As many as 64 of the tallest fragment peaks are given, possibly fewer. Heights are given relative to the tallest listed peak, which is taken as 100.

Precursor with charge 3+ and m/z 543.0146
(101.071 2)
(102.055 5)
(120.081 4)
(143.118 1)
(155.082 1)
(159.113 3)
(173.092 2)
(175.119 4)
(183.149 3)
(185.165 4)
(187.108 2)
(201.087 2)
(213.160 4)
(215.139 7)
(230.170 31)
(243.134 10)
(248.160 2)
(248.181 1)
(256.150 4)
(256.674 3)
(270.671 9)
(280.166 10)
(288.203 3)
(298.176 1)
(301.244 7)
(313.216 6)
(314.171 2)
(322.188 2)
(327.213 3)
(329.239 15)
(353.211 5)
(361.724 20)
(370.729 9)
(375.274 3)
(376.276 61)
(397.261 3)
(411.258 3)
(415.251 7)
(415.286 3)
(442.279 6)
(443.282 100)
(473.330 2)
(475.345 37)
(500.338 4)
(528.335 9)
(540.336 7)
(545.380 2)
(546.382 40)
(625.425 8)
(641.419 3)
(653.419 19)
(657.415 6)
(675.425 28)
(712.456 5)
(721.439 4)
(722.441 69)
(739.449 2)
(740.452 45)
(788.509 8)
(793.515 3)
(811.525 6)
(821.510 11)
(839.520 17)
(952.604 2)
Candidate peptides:
#1 (tmt)-VNPLSVLEAVK(tmt): 99%
Mods: a TMT 6/10/11-plex tag on the N-terminus and a TMT 6/10/11-plex tag on K11 | Elemental formula: C69[13C]8H133N15[15N]2O20 | Theoretical neutral mass: 1626.0122 Da | Intensity explained: 81% | Bonds covered: 10 of 10 | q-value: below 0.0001 | Protein: Peroxiredoxin-like 2A (Prxl2a, Q9CYH2) | Location: 196-206 | Taxon: Mus musculus | Precursor neutral mass: 1626.022 Da | Order taken from the database: none
Ions assigned:
Imm-E	102.06
internal SV-CO	159.11
internal EA-CO	173.09
internal VL-CO	185.17
internal SV	187.11
internal EA	201.09
internal VL	213.16
internal LE-CO	215.14
intact tag	230.17
internal LE	243.13
internal PLS-H2O	280.17
internal PLS	298.18
a1	301.24
internal LEA	314.17
b1	329.24
y1	376.28
a2	415.29
b2	443.28
y2	475.35
b3	540.34
y3	546.38
a4	625.43
b4	653.42
y4-H2O	657.42
y4	675.43
a5	712.46
b5-H2O	722.44
b5	740.45
y5	788.51
a6	811.53
b6-H2O	821.51
b6	839.52
b7	952.60

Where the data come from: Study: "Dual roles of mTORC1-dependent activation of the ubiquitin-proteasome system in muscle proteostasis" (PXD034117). The sample comes from Mus musculus. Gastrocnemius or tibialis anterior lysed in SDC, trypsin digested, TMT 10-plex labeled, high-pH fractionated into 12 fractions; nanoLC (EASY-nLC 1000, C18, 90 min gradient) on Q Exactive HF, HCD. Sample conditions: material: skeletal muscle. The peptides come from proteins digested with trypsin. The instrument in this experiment was Q Exactive HF.